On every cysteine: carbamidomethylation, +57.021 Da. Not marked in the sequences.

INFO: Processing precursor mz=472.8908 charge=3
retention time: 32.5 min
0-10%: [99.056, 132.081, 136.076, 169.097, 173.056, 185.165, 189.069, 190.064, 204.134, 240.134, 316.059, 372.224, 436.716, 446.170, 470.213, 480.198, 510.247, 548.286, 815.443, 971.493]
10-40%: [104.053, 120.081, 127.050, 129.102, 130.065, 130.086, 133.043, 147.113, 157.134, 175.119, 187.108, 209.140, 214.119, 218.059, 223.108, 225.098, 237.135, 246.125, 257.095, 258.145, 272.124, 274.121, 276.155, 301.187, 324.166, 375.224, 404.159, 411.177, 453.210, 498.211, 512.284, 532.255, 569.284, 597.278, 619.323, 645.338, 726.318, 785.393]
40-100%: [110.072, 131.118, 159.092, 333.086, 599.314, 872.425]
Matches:
1. LCGDVSWSHVEK, probability 99%
Modified residues: only the fixed ones
Molecular formula: C61H93N17O20S
Theoretical neutral mass: 1415.6503 Da
Backbone bonds with an ion: 9 of 11
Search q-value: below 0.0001
Organism: Ovis aries
Neutral mass: 1415.651 Da
Assigned peaks:
147.113,y1
276.155,y2
375.224,y3
512.284,y4
599.314,y5
785.393,y6
872.425,y7
436.716,y7^2+
971.493,y8
274.121,b2
446.170,b4
129.102,y1-H2O
130.086,y1-NH3
258.145,y2-H2O
246.125,a2
272.124,int. GDV
324.166,int. SHV
333.086,int. CGD
411.177,int. WSH
453.210,int. SHVE
498.211,int. SWSH
510.247,int. WSHV
110.072,H immonium
133.043,C(cam) immonium
159.092,W immonium
Probably mixed in: MGIICAPGK (2+), giving b2 189.069, y2 204.134, y3 301.187, y4 372.224, y5 532.255, y6 645.338, y8 815.443

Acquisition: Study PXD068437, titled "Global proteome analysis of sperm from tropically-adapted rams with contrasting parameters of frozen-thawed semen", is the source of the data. In terms of species, the sample is from Ovis aries. Conditions of this sample: strain: hair sheep. The peptides come from proteins digested with trypsin. MS/MS acquired on Q Exactive Plus.